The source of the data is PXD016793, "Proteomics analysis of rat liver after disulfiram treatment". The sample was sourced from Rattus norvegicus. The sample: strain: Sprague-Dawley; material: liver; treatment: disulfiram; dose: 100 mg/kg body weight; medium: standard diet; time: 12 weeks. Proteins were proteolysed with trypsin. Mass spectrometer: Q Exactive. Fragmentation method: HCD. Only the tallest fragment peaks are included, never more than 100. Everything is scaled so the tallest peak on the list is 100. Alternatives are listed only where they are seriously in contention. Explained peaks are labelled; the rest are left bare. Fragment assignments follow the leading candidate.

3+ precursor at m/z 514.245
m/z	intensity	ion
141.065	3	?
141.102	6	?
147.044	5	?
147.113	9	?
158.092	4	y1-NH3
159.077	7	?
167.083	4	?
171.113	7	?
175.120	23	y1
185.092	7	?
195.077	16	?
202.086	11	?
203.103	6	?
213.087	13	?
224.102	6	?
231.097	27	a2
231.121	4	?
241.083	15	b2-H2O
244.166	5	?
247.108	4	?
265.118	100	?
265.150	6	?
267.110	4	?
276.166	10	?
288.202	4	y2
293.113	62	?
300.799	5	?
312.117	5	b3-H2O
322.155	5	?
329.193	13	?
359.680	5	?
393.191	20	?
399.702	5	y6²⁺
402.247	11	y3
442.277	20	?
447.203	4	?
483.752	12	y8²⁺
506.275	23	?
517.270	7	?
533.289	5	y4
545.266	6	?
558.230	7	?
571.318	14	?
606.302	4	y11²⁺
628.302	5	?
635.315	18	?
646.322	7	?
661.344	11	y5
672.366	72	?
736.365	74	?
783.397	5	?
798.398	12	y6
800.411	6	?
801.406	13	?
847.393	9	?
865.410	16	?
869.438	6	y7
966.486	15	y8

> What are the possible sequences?
EEASGTPAHQMNLR 99%
Probably mixed in: YETELAM[+15.9949]R [z=2] - 293.11 b2, 322.16 y2, 393.19 y3, 506.28 y4, 635.32 y5, 736.37 y6, 865.41 y7